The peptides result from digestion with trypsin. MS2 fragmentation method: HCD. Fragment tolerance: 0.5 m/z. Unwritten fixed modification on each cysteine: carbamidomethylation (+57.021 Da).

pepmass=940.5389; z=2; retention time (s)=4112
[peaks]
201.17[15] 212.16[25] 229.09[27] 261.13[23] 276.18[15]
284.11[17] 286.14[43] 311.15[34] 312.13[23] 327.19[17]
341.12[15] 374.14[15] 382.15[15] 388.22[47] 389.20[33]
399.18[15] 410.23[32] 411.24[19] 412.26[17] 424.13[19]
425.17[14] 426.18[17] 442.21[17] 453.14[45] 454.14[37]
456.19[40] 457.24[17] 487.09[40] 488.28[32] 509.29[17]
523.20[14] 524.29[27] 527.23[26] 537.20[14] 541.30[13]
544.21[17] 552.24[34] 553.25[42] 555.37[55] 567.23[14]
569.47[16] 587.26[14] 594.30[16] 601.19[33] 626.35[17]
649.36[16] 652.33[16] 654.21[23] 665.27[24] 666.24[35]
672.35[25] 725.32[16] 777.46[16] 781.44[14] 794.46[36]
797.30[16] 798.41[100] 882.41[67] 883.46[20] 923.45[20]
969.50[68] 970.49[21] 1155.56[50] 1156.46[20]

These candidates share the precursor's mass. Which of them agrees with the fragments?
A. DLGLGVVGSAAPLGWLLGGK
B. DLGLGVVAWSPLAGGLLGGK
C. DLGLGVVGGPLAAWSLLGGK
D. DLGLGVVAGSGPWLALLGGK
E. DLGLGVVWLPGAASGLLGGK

DLGLGVVAWSPLAGGLLGGK (B). The matched b and y ions number 11 for A, 18 for B, 11 for C, 13 for D and 12 for E.

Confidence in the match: 0.99
Fragment annotation: y17^2 798.41, y11 969.50, y10 882.41, b6 555.37, y12 1155.56, b3 286.14, b5 456.19, y5 487.09, y7 601.19, b2 229.09, a6 or y6-NH3 527.23, y8 672.35, y3 261.13, y11 M+1 970.49, y12 M+1 1156.46, a7 626.35, b5 M+1 457.24, y6 544.21, b8 725.32, b4 399.18, a2 201.17, y4 374.14, b6-H2O 537.20